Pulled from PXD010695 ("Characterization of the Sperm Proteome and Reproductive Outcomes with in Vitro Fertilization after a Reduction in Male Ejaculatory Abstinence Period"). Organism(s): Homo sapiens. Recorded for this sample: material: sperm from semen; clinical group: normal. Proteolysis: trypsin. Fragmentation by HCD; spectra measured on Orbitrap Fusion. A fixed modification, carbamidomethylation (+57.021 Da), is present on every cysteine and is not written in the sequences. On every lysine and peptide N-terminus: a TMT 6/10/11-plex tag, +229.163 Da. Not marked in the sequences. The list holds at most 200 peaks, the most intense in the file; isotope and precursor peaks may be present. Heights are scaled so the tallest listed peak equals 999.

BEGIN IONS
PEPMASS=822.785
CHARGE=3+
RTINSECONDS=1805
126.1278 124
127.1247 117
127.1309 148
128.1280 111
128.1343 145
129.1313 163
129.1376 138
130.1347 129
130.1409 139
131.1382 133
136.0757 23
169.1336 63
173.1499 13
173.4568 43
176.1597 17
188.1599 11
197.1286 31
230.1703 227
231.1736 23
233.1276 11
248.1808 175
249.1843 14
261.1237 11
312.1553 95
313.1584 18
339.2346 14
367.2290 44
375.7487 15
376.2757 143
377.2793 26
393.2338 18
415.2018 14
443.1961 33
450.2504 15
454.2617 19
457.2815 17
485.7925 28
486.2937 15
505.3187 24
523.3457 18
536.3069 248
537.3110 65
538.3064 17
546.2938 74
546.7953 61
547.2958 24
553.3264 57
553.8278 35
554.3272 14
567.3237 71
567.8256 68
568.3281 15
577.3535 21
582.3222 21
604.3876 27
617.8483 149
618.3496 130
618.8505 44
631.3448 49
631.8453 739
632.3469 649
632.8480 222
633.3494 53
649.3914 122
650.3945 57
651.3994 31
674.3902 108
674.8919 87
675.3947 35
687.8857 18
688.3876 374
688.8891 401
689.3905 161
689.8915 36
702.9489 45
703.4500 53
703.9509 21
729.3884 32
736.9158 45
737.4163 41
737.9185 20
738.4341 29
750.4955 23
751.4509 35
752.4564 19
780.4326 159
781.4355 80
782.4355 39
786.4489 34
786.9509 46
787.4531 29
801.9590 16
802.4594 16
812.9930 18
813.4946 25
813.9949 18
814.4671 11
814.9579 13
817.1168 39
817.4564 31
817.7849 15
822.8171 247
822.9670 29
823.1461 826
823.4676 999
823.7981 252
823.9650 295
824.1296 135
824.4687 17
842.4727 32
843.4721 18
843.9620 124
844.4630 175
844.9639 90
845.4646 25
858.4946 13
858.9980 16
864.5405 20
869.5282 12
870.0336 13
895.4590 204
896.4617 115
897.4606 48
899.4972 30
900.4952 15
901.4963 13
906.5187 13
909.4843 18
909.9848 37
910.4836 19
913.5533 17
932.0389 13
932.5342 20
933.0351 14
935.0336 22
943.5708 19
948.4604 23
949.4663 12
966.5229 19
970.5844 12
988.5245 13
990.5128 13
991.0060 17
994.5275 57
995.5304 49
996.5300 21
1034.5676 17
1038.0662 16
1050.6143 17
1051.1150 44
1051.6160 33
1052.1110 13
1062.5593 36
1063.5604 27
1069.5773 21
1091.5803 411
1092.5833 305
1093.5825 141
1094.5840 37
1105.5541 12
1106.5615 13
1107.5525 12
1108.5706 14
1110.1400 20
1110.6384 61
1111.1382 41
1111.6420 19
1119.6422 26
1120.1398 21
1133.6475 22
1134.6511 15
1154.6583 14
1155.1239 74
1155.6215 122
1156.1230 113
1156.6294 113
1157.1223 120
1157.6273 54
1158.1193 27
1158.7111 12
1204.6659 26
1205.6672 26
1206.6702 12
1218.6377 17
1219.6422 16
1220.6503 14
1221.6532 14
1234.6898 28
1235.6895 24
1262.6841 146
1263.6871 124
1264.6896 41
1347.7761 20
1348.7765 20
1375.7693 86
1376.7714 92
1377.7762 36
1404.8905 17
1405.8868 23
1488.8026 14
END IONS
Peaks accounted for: y1 (376.2757); y2 (536.3069); y3 (649.3914); y4 (780.4326); y5 (895.4590); y6 (994.5275); y7 (1091.5803); y7++ (546.2938); y8 (1204.6659); b1 (393.2338); b2 (750.4955); b2++ (375.7487); b3 (913.5533); b3++ (457.2815); b4 (970.5844); b4++ (485.7925); b5 (1133.6475); b5++ (567.3237); b6 (1262.6841); b6++ (631.8453); b7 (1375.7693); b7++ (688.3876); b8++ (736.9158); b9++ (786.4489); b10++ (843.9620); b11++ (909.4843); a6 (1234.6898); a7 (1347.7761); prec-NH3+++ (817.1168); internal PV-CO (169.1336); internal PV (197.1286); internal PVD (312.1553); internal PVDM (443.1961); immonium Y (136.0757); whole tag (230.1703); reporter ion (126.1278); reporter ion (127.1247); reporter ion (127.1309); reporter ion (128.1280); reporter ion (128.1343); reporter ion (129.1313); reporter ion (129.1376); reporter ion (130.1347); reporter ion (130.1409); reporter ion (131.1382); whole tag 13C (231.1736); internal PVD 13C (313.1584); y1 13C (377.2793); b4++ 13C (486.2937); y2 13C (537.3110); y7++ 13C (546.7953); y7++ 13C2 (547.2958); b5++ 13C (567.8256); b5++ 13C2 (568.3281); b6++ 13C (632.3469); b6++ 13C2 (632.8480); b6++ 13C3 (633.3494); y3 13C (650.3945); y3 13C2 (651.3994); b7++ 13C (688.8891); b7++ 13C2 (689.3905); b7++ 13C3 (689.8915); b8++ 13C (737.4163); b8++ 13C2 (737.9185); y4 13C (781.4355); y4 13C2 (782.4355); b9++ 13C (786.9509); b9++ 13C2 (787.4531); prec-NH3+++ 13C (817.4564); prec-NH3+++ 13C2 (817.7849); b10++ 13C (844.4630); b10++ 13C2 (844.9639); b10++ 13C3 (845.4646); y5 13C (896.4617); y5 13C2 (897.4606); b11++ 13C (909.9848); b11++ 13C2 (910.4836); y6 13C (995.5304); y6 13C2 (996.5300); y7 13C (1092.5833); y7 13C2 (1093.5825); y7 13C3 (1094.5840); b5 13C (1134.6511); y8 13C (1205.6672); y8 13C2 (1206.6702); a6 13C (1235.6895); b6 13C (1263.6871); b6 13C2 (1264.6896); a7 13C (1348.7765); b7 13C (1376.7714); b7 13C2 (1377.7762)
Top hit: YKYGYEIPVDMLCK (99%)
Elemental formula: C106[13C]12H183N20[15N]3O29S2
Share of listed intensity explained: 59%
Protein match: Proteasome subunit alpha type-6 (PSMA6, P60900)
Location: 103-116
Order not fixed by the main ion series: none